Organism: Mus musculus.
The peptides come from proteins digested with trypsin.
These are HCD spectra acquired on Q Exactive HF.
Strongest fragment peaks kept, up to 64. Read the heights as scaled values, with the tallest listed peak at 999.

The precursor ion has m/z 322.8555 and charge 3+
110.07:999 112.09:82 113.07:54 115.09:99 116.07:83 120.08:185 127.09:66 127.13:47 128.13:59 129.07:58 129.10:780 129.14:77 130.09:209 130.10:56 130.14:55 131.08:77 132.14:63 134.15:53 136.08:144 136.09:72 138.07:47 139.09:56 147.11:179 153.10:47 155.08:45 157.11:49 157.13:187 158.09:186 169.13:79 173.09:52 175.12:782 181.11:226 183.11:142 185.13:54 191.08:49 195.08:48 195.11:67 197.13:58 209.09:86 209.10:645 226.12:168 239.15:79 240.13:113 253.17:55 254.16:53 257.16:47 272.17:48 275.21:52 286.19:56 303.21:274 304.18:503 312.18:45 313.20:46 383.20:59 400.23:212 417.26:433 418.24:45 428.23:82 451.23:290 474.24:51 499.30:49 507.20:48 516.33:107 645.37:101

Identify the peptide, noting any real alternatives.
1. HAIEVNKR (0.99)

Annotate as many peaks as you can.
175.12 is y_1, 303.21 is y_2, 417.26 is y_3, 516.33 is y_4, 645.37 is y_5, 209.10 is b_2, 451.23 is b_4, 226.12 is b_4^2, 157.11 is y_1-H2O, 158.09 is y_1-NH3, 286.19 is y_2-NH3, 400.23 is y_3-NH3, 499.30 is y_4-NH3, 304.18 is b_3-H2O, 181.11 is a_2, 157.13 is int. AI-CO, 185.13 is int. AI, 110.07 is immonium H, 112.09 is immonium R-NH3

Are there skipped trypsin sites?
Missed cleavages: 1; C-terminal to K7.

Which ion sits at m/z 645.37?
The peak at m/z 645.37 comes from y_5, that is, the last 5 residues (EVNKR), charge 1+.